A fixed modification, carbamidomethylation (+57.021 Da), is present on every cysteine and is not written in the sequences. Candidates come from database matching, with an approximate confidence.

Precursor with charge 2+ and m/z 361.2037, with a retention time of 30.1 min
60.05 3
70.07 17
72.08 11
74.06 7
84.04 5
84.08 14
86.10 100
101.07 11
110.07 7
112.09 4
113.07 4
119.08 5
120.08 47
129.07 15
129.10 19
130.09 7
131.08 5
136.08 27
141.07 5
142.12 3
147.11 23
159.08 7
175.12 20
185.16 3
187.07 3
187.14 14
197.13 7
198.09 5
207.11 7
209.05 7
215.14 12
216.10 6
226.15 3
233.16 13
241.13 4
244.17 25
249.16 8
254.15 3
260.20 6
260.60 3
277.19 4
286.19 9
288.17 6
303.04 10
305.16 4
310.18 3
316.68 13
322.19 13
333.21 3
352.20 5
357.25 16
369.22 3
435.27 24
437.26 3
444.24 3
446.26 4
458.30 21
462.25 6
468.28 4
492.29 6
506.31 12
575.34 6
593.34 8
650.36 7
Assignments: 175.12 [y1], 322.19 [y2], 435.27 [y3], 506.31 [y4], 593.34 [y5], 650.36 [y6], 129.07 [b2], 216.10 [b3], 305.16 [y2-NH3], 288.17 [y5-H2O(2+)], 316.68 [y6-H2O(2+)], 198.09 [b3-H2O], 101.07 [a2], 352.20 [p-H2O(2+)], 131.08 [SA-CO internal], 141.07 [SA-H2O internal], 159.08 [SA internal], 60.05 [immonium S], 86.10 [immonium L/I], 112.09 [immonium R-NH3], 120.08 [immonium F]
Top hit: AGSALFR
Confidence: 99%
Mods: none; Share of listed intensity explained: 46%; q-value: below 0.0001; Protein match: Deoxyhypusine hydroxylase (116415676, A0A7M7QZK5); Organism: Nasonia vitripennis; Neutral mass: 720.393 Da; Residues the ladder does not order: none

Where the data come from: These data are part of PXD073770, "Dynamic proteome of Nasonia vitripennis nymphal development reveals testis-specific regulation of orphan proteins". Sample organism: Nasonia vitripennis. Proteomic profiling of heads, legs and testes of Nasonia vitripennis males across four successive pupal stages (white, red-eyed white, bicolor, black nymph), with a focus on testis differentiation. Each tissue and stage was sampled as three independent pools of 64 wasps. Proteins were digested with trypsin. The peptides were measured on Q Exactive HF.